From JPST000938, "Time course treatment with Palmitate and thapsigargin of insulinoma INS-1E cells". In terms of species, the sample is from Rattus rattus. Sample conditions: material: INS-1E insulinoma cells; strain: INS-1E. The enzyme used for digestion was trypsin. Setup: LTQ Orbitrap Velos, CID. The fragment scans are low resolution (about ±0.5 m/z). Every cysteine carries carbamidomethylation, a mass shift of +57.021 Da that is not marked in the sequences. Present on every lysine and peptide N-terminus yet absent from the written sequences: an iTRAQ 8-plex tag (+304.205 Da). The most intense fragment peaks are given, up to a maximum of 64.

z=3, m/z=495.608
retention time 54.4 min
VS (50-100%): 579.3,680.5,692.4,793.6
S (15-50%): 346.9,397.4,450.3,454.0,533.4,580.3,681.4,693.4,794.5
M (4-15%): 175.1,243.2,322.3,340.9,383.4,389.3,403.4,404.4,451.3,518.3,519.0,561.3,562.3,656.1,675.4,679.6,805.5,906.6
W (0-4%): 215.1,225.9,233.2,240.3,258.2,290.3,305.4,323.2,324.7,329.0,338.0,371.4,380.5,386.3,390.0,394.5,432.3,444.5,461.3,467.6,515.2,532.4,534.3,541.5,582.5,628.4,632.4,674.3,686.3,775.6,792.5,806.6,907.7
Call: VEFILEQM[Oxidation]R
Probability correct: 99%
Mods: oxidation on M8
Formula: C59[13C]7H109N16[15N]O19S
Theoretical neutral mass: 1483.8012 Da
Explained intensity: 85%
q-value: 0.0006
Residues whose order the peaks leave open: none
Explained peaks:
- 175.1: y1
- 290.3: y4++
- 322.3: y2
- 340.9: b3++
- 346.9: y5++
- 397.4: b4++
- 403.4: y6++
- 450.3: y3
- 451.3: y3 13C
- 454.0: b5++
- 533.4: b2
- 534.3: b2 13C
- 541.5: y8++
- 561.3: y4-H2O
- 579.3: y4
- 580.3: y4 13C
- 582.5: b7++
- 656.1: b8++
- 675.4: y5-NH3
- 680.5: b3
- 681.4: b3 13C
- 692.4: y5
- 693.4: y5 13C
- 775.6: b4-H2O
- 793.6: b4
- 794.5: b4 13C
- 805.5: y6
- 806.6: y6 13C
- 906.6: b5
- 907.7: b5 13C